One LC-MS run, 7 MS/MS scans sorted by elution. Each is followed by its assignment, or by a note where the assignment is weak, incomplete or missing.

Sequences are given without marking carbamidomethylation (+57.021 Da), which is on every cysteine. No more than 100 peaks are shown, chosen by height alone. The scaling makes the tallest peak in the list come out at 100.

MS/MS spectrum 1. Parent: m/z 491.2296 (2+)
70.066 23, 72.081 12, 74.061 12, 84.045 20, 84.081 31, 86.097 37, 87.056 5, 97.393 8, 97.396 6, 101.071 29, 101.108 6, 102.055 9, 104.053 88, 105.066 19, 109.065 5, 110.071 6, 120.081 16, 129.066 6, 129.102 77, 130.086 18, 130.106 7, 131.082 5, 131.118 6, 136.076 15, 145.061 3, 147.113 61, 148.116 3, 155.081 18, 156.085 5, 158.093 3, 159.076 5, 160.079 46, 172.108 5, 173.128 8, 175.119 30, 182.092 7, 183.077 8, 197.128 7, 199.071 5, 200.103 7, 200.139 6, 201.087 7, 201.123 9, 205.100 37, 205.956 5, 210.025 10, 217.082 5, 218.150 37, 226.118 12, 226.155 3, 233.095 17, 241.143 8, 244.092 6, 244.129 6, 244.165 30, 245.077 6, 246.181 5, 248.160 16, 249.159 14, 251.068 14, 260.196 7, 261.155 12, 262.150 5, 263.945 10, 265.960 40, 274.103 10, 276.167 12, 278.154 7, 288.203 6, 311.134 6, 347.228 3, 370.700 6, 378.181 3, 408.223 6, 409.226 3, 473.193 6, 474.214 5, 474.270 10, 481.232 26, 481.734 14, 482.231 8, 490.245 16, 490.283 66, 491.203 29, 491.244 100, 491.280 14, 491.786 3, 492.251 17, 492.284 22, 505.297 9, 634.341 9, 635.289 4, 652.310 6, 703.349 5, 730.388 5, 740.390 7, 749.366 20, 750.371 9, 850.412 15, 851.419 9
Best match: MTDEGTVTK
Estimated confidence: probable
Mass error: -3.9 ppm
Intensity explained: 32%
Protein: Nucleophosmin (PLOB_00025691, A0ABN8NPK0)
Explained peaks:
* 147.113 = y(1)
* 248.160 = y(2)
* 347.228 = y(3)
* 505.297 = y(5)
* 634.341 = y(6)
* 749.366 = y(7)
* 850.412 = y(8)
* 233.095 = b(2)
* 129.102 = y(1)-H2O
* 130.086 = y(1)-NH3
* 205.100 = a(2)
* 72.081 = Imm-V
* 74.061 = Imm-T
* 84.045 = Imm-E-H2O
* 84.081 = Imm-K-NH3
* 101.108 = Imm-K
* 102.055 = Imm-E
* 104.053 = Imm-M
* 130.106 = y(1)-H2O M+1
* 148.116 = y(1) M+1
* 750.371 = y(7) M+1
* 851.419 = y(8) M+1

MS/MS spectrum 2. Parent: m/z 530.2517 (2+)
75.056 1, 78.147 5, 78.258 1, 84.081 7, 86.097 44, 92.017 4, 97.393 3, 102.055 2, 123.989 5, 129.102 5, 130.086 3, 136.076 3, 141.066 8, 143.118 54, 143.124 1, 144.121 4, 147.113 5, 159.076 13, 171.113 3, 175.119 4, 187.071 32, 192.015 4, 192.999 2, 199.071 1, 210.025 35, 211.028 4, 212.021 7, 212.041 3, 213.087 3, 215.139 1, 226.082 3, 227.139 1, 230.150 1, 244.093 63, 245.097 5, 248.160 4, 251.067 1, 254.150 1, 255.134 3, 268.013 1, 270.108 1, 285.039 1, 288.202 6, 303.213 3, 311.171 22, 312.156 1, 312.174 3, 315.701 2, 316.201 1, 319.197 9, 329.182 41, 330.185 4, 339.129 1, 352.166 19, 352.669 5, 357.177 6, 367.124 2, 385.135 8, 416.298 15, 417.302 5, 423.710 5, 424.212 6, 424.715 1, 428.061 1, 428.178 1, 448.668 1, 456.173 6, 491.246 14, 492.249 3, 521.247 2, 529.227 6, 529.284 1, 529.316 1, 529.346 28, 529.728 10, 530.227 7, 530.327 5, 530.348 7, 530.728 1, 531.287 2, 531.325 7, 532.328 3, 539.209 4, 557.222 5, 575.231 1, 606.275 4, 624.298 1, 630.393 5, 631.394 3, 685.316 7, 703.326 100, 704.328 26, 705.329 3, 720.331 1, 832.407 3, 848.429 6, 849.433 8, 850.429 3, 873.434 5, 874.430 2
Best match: GEGIPDGDATK
Estimated confidence: secure
Mass error: +0.8 ppm
Intensity explained: 64%
Protein: Cytochrome c domain-containing protein (PLOB_00020134, A0ABN8RIQ6)
Explained peaks:
* 147.113 = y(1)
* 248.160 = y(2)
* 319.197 = y(3)
* 491.246 = y(5)
* 606.275 = y(6)
* 703.326 = y(7)
* 352.166 = y(7)(2+)
* 873.434 = y(9)
* 187.071 = b(2)
* 244.093 = b(3)
* 357.177 = b(4)
* 129.102 = y(1)-H2O
* 130.086 = y(1)-NH3
* 230.150 = y(2)-H2O
* 685.316 = y(7)-H2O
* 226.082 = b(3)-H2O
* 159.076 = a(2)
* 329.182 = a(4)
* 521.247 = prec-H2O(2+)
* 143.118 = int GI-CO
* 171.113 = int GI
* 213.087 = int PD
* 270.108 = int PDG
* 385.135 = int PDGD
* 456.173 = int PDGDA
* 557.222 = int PDGDAT
* 84.081 = Imm-K-NH3
* 86.097 = Imm-L/I
* 102.055 = Imm-E
* 144.121 = int GI-CO M+1
* 245.097 = b(3) M+1
* 330.185 = a(4) M+1
* 352.669 = y(7)(2+) M+1
* 492.249 = y(5) M+1
* 704.328 = y(7) M+1
* 705.329 = y(7) M+2
* 874.430 = y(9) M+1

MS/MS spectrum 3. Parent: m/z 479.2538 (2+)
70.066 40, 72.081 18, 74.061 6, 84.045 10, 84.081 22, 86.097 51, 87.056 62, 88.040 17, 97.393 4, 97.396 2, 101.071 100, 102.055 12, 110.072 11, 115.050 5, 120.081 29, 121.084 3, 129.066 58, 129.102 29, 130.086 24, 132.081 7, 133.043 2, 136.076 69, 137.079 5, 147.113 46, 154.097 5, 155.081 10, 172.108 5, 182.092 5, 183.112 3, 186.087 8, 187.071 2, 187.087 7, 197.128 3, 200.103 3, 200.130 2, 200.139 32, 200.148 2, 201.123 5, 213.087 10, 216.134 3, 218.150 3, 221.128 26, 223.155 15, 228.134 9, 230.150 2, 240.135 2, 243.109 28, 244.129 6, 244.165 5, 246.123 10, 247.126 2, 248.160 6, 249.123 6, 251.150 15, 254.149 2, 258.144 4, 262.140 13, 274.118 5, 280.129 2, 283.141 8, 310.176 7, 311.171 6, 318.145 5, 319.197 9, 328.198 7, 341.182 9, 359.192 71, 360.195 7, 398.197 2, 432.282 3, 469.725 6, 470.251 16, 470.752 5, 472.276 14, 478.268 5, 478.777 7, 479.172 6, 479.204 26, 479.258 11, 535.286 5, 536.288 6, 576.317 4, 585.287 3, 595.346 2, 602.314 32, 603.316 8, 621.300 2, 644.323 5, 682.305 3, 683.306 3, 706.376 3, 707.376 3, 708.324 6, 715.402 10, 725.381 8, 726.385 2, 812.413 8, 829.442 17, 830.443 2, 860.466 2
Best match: QDKNIPDK
Estimated confidence: probable
Mass error: +0.4 ppm
Intensity explained: 45%
Protein: Uncharacterized protein (PLOB_00009997, A0ABN8NFW3)
Explained peaks:
* 147.113 = y(1)
* 262.140 = y(2)
* 359.192 = y(3)
* 472.276 = y(4)
* 829.442 = y(7)
* 129.102 = y(1)-H2O
* 130.086 = y(1)-NH3
* 244.129 = y(2)-H2O
* 341.182 = y(3)-H2O
* 812.413 = y(7)-NH3
* 101.071 = a(1)
* 470.251 = prec-H2O(2+)
* 70.066 = Imm-P
* 84.045 = Imm-Q-NH3
* 84.081 = Imm-K-NH3
* 86.097 = Imm-L/I
* 87.056 = Imm-N
* 88.040 = Imm-D
* 360.195 = y(3) M+1
* 470.752 = prec-H2O(2+) M+1
* 830.443 = y(7) M+1

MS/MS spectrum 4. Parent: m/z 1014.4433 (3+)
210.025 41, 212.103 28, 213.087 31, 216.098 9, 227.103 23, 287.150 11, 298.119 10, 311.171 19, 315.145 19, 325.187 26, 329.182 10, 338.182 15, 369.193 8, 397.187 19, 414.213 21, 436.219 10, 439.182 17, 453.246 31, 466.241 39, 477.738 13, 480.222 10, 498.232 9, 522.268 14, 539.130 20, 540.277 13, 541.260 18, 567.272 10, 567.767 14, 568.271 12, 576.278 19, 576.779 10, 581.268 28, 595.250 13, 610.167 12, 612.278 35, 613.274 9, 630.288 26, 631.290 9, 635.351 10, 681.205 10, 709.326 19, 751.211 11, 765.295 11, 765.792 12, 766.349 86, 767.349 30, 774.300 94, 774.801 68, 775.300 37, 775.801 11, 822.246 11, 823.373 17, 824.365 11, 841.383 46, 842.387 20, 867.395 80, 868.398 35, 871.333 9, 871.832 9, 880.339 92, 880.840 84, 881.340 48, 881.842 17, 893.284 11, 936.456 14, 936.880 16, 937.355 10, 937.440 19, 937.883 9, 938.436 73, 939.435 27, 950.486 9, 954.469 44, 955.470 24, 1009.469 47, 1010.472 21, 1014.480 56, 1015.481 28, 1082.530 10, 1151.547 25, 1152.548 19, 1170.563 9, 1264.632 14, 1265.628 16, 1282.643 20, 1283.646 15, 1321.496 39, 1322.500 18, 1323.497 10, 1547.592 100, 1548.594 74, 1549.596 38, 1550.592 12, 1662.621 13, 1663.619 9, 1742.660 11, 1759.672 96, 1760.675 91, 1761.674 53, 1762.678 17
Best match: not identified

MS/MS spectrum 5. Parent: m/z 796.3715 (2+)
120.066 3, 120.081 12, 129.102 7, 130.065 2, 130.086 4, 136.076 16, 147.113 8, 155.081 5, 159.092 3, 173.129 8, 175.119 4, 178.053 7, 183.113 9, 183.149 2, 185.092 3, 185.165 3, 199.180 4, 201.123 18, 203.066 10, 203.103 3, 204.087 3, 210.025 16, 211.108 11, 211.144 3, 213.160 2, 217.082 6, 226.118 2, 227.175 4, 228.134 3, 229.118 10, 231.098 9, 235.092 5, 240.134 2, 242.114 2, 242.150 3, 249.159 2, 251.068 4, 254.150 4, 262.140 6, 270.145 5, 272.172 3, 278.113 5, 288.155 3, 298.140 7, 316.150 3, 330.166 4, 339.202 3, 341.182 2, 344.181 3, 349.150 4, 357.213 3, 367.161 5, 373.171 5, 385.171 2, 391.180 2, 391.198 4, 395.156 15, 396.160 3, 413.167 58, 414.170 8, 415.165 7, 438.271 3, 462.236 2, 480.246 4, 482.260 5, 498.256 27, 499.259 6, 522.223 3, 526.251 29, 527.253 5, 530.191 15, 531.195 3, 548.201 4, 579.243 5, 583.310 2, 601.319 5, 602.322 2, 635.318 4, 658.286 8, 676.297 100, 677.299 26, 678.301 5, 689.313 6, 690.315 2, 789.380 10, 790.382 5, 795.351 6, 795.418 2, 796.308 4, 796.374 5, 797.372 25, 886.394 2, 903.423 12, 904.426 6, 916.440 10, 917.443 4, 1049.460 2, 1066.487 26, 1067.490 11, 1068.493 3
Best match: no confident match

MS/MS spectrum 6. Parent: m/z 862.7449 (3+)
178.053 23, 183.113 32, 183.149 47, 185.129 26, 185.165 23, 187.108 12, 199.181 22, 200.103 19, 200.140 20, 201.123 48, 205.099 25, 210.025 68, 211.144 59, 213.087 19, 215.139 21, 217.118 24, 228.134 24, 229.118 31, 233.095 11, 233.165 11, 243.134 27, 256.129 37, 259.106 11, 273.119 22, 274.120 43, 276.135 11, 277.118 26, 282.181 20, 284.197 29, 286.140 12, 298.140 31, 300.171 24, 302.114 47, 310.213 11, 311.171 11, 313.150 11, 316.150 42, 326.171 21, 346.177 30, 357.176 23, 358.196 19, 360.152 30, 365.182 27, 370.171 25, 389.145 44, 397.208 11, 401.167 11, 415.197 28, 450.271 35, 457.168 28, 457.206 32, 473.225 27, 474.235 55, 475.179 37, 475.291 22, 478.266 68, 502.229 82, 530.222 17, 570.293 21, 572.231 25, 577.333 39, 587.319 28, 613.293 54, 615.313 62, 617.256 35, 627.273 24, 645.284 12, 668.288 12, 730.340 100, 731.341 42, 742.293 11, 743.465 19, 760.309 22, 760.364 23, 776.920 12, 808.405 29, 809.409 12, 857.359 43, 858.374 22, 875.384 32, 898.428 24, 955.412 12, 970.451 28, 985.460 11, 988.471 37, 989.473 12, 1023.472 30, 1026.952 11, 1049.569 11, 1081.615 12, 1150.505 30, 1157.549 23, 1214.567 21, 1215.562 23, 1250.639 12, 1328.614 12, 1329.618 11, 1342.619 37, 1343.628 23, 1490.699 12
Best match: unknown

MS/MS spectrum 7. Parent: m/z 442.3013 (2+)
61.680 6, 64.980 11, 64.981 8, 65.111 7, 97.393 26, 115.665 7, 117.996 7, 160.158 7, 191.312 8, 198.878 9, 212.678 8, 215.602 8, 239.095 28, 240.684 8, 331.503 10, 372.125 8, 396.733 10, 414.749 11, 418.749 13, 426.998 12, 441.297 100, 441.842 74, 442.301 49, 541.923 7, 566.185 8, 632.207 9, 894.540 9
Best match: no peptide assigned

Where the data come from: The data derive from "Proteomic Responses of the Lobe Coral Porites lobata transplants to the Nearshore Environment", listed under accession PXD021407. The biological source of the sample is Porites lobata. Recorded for this sample: material: coral fragment; extract: host S9 post-mitochondrial protein fraction, tryptic digest. The proteins underwent trypsin digestion. MS/MS on Q Exactive, fragmentation by HCD.